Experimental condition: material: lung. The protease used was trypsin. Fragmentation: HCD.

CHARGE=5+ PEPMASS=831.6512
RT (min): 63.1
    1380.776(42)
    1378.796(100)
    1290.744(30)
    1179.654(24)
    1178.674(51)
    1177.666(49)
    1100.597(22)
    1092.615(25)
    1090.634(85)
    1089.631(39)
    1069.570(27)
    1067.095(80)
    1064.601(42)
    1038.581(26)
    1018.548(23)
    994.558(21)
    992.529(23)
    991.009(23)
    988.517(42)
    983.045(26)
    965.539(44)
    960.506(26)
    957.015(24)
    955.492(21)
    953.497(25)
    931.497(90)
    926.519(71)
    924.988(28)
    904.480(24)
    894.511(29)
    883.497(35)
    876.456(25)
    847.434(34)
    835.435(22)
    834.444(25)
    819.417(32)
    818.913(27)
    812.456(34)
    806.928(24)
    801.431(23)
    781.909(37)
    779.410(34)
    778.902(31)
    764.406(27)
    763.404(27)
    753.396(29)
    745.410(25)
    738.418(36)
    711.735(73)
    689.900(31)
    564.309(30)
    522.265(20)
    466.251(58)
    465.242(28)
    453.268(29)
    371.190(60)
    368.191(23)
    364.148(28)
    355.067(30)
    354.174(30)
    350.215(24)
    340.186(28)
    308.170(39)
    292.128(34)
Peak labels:
564.309 y5
763.404 y7 +AQ
834.444 y8 +A
931.497 y9 +P
466.251 y9(2+)
308.170 b2 +(cam)-LH
522.265 b4 +VD
781.909 b13(2+)
847.434 b14(2+) +M
953.497 b16(2+) +IV
992.529 b26(3+)
Interpretation: (cam)-LHVDPENFRLLGNMIVIVLGHHLGKDFTPAAQAAFQK
Probability: 0.25